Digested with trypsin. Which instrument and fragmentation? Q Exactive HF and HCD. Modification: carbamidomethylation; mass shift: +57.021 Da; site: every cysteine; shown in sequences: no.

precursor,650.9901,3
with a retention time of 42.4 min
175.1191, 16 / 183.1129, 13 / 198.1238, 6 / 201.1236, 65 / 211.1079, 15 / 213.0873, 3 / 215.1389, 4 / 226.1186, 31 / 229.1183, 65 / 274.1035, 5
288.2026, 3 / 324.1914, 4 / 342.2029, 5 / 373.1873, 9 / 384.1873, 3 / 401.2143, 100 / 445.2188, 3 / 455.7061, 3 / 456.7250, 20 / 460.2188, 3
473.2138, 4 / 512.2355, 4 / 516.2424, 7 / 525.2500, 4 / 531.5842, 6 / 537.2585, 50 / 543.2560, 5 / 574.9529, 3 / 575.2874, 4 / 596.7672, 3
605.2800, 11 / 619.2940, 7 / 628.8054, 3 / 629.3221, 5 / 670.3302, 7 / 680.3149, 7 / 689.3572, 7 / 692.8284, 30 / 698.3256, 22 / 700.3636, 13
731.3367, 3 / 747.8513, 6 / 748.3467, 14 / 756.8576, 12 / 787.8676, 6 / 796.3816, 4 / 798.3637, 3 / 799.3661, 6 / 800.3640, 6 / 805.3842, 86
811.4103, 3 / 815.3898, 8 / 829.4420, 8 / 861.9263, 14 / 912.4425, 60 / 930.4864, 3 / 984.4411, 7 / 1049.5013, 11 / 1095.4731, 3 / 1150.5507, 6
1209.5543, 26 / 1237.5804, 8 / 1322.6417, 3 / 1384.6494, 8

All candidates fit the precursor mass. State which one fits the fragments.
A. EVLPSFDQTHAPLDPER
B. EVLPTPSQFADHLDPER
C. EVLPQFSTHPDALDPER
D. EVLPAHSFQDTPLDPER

Answer: C, EVLPQFSTHPDALDPER. Ion matches (b and y): 10 for A, 10 for B, 21 for C and 10 for D.

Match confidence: very high, 99%
Peak assignments:
y(1)	175.1191
PQ-CO internal	198.1238
a(2)	201.1236
b(2)-H2O	211.1079
PD internal	213.0873
PQ internal	226.1186
b(2)	229.1183
b(3)-H2O	324.1914
b(3)	342.2029
PQF internal	373.1873
y(3)-NH3	384.1873
y(3)	401.2143
y(8)(2+)	456.7250
PQFS internal	460.2188
FSTH internal	473.2138
PDALD internal	512.2355
y(4)	516.2424
y(9)(2+)	525.2500
y(14)(3+)	537.2585
y(15)(3+)	574.9529
y(15)(3+) iso1	575.2874
y(11)(2+)	619.2940
y(5)	629.3221
y(12)(2+)	692.8284
PQFSTH internal	698.3256
y(6)	700.3636
y(13)-H2O(2+)	747.8513
y(13)-NH3(2+)	748.3467
y(13)(2+)	756.8576
y(14)-H2O(2+)	796.3816
y(7)-NH3	798.3637
y(14)(2+)	805.3842
y(7)	815.3898
y(15)(2+)	861.9263
y(8)	912.4425
y(9)	1049.5013
y(10)	1150.5507
y(11)	1237.5804
b(12)	1322.6417
y(12)	1384.6494